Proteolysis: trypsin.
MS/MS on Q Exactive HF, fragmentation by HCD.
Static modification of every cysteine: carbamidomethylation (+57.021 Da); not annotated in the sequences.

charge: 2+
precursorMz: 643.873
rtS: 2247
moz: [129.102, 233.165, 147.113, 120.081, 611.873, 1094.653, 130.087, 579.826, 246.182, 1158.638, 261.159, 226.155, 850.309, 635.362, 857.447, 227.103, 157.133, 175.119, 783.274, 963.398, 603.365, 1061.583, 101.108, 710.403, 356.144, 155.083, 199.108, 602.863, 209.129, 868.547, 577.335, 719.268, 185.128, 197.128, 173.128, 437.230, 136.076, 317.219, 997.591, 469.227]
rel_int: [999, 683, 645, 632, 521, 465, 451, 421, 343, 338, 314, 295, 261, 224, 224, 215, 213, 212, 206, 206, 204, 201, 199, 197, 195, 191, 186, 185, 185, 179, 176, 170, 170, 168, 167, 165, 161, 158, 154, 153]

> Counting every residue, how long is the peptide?
Length: 11 residues.

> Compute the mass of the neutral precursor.
A neutral mass of 1285.731 Da follows from (m/z − 1.00728) × 2.

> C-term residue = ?
Lysine, symbol K.

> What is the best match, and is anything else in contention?
KPEELLM(+15.99)LAVK (0.99)

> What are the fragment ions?
129.102 is y1-H2O, 147.113 is y1, 611.873 is prec-CH4SO^2, 130.087 is y1-NH3, 579.826 is y10^2, 246.182 is y2, 1158.638 is y10, 226.155 is b2, 635.362 is prec-NH3^2, 857.447 is b7, 1061.583 is y9, 101.108 is a1, 710.403 is b6, 356.144 is int(PEE), 209.129 is b2-NH3, 868.547 is y8-CH4SO, 577.335 is y5, 317.219 is y3, 997.591 is y9-CH4SO, 469.227 is int(PEEL)

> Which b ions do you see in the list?
b2, b6 and b7.